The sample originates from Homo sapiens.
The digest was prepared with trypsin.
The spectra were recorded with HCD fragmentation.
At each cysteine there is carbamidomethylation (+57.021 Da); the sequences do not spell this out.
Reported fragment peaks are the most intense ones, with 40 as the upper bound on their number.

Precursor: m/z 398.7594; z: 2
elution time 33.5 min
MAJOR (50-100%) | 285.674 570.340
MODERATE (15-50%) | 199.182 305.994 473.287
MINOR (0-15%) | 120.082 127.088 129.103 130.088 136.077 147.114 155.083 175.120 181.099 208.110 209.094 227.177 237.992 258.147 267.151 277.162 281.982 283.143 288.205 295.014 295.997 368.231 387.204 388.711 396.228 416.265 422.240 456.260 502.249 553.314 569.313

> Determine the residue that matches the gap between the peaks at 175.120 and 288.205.
Observed 113.085, residue mass 113.084, matched to leucine or isoleucine (L/I).

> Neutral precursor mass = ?
795.504 Da, found by subtracting 1.00728 from the m/z and multiplying the difference by 2.

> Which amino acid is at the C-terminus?
Arginine (R).

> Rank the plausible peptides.
1. LLPGQLR: 99%

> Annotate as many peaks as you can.
internal PG-CO (127.09), internal PG (155.08), y1 (175.12), a2 (199.18), b2 (227.18), y5-NH3(2+) (277.16), internal PGQ (283.14), y5(2+) (285.67), y2 (288.21), internal LPGQ (396.23), y3 (416.27), y4-NH3 (456.26), y4 (473.29), y5-NH3 (553.31), y5 (570.34)

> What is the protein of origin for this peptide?
Leucine-rich repeat-containing protein 10 (LRRC10, Q5BKY1), residues 158 to 164.